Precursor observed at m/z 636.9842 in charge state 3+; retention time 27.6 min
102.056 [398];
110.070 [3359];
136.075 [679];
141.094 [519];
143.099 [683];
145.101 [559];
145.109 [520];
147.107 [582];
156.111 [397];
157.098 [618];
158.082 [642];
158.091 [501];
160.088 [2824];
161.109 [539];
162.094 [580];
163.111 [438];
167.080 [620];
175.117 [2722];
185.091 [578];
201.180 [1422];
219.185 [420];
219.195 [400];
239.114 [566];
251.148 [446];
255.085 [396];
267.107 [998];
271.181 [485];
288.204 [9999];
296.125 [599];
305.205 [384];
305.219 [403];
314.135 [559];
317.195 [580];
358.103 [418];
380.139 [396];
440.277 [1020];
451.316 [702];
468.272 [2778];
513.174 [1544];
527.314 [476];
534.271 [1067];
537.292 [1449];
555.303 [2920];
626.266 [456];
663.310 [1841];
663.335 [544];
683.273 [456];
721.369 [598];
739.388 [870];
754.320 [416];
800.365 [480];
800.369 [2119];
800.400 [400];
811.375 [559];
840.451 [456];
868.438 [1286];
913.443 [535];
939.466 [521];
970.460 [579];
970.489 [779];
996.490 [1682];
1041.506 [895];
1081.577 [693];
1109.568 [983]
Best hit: [iTRAQ8plex]-YSPSEAGLHEMDIR
Confidence: 99%
Mods: an iTRAQ 8-plex tag on the N-terminus
Formula: C75[13C]7H129N22[15N]O27S
Monoisotopic mass: 1907.9354 Da
Mass error: -2.4 ppm
Source protein: Filamin-A (Flna, Q8BTM8)
Measured neutral mass: 1907.931 Da
Explained peaks: 102.056 -> imm. E, 110.070 -> imm. H, 136.075 -> imm. Y, 157.098 -> internal SP-28, 158.091 -> y1-17, 167.080 -> internal SP-18, 175.117 -> y1, 185.091 -> internal SP, 239.114 -> internal HE-28, 251.148 -> internal LH, 267.107 -> internal HE, 271.181 -> y2-17, 288.204 -> y2, 296.125 -> internal PSE-18, 314.135 -> internal PSE, 440.277 -> a1, 468.272 -> b1, 513.174 -> internal HEMD, 527.314 -> a2, 534.271 -> y4, 537.292 -> b2-18, 555.303 -> b2, 663.310 -> y5, 721.369 -> b4-18, 739.388 -> b4, 800.369 -> y6, 811.375 -> b12^2, 868.438 -> b5, 913.443 -> y7, 939.466 -> b6, 970.489 -> y8, 996.490 -> b7, 1041.506 -> y9, 1081.577 -> a8, 1109.568 -> b8

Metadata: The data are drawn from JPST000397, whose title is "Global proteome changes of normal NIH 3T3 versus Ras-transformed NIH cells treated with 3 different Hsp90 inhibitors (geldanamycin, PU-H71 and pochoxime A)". The sample comes from Mus musculus. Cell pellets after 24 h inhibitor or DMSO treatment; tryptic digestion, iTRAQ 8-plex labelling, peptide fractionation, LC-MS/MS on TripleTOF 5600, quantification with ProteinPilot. Proteins were digested with trypsin. Spectrometer: TripleTOF 5600.